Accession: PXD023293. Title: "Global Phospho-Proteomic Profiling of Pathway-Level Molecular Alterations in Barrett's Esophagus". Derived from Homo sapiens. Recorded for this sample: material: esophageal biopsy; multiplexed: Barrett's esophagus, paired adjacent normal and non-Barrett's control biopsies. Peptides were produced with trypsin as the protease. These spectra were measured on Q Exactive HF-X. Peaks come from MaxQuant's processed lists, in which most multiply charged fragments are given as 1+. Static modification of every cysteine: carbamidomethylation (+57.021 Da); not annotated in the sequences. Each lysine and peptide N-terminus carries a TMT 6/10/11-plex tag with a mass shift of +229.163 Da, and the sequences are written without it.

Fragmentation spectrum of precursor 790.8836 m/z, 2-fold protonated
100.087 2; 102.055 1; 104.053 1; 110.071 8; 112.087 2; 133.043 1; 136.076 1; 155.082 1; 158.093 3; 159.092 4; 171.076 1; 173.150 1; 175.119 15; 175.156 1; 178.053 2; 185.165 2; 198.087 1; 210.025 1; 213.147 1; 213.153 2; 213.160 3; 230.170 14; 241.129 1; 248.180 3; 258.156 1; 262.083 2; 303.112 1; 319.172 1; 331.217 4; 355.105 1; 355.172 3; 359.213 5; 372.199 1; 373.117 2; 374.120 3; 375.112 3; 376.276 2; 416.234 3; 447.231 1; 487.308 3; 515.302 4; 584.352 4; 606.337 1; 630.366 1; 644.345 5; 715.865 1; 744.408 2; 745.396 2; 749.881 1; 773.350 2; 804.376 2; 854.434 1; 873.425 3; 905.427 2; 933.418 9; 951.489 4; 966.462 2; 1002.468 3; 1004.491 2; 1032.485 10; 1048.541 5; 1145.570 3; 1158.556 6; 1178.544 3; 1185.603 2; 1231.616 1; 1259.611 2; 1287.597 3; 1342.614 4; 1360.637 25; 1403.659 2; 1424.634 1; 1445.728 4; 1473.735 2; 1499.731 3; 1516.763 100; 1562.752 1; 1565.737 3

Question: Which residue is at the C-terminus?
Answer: Arginine (R)

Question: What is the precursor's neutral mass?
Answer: 1579.753 Da; that is (m/z − 1.00728) times 2.

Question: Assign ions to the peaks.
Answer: 175.12 y1 +R, 359.21 b1 +E, 416.23 b2 +G, 515.30 b3 +V, 644.35 b4 +E, 804.38 b5 +C, 933.42 b6 +E, 1032.49 b7 +V, 1145.57 b8 +I, 1259.61 b9 +N, 158.09 y1-NH3, 258.16 y2-CH4SO, 372.20 y3-CH4SO, 584.35 y5-CH4SO, 873.43 y7-CH4SO, 1002.47 y8-CH4SO, 1158.56 y10-CH4SO, 331.22 a1, 487.31 a3, 905.43 a6, 1004.49 a7, 1231.62 a9, 102.06 imm(E), 104.05 imm(M), 112.09 imm(R-NH3), 133.04 imm(C(cam)), 230.17 cleaved tag

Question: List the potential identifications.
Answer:
* EGVECEVINM[Oxidation]R (prob. 99%)

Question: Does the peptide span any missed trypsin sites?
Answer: Zero.

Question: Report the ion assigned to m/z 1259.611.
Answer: Peak m/z 1259.611 -> b9: the first 9 residues (EGVECEVIN), charge 1+.

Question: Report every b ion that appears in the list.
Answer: b1, b2, b3, b4, b5, b6, b7, b8 and b9.

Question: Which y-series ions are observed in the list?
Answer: y1.